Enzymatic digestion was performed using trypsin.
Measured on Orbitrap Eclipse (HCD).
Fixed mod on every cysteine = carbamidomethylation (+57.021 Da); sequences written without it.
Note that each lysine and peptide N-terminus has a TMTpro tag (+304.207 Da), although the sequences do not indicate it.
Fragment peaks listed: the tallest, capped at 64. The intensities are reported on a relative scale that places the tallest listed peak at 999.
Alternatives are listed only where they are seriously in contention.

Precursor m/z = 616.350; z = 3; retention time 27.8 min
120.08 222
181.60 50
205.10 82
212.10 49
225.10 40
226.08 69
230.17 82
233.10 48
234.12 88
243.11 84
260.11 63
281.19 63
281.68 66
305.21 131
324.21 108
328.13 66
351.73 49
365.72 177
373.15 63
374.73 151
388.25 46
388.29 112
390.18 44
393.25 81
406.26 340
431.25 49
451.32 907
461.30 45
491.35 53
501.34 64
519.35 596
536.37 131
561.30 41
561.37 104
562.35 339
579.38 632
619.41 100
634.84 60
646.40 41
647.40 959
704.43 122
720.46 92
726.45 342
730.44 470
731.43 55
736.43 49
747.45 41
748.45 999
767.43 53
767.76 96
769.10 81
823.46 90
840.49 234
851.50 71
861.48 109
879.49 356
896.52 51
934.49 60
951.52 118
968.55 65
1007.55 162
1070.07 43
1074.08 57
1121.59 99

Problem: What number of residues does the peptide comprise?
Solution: Its length is 10 residues.

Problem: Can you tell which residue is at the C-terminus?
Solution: Lysine (K)

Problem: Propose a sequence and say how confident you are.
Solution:
1. TLQTMQNFQK | 99%

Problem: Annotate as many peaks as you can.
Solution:
b4 748.45
b3 647.40
y1 451.32
y2 579.38
b2 519.35
b4-H2O 730.44
b5 879.49
y3 726.45
b1 406.26
y2-NH3 562.35
y4 840.49
imm F 120.08
b6 1007.55
whole tag 305.21
y5-NH3 951.52
b5-H2O 861.48
y2-H2O 561.37
a3 619.41
b7 1121.59
a4 720.46
y4-NH3 823.46
int QN 243.11
int TM-CO 205.10
a5 851.50
y2-NH3++ 281.68
y5 968.55
b2-H2O 501.34
int MQ 260.11
b4-NH3 731.43
a2 491.35
int TM 233.10
int QNF 390.18

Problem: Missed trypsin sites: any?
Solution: No.

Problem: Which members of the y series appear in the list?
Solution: y1, y2, y3, y4 and y5.

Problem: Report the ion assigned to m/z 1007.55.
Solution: Ion: b6. m/z: 1007.55. Corresponds to the first 6 residues (TLQTMQ), charge 1+.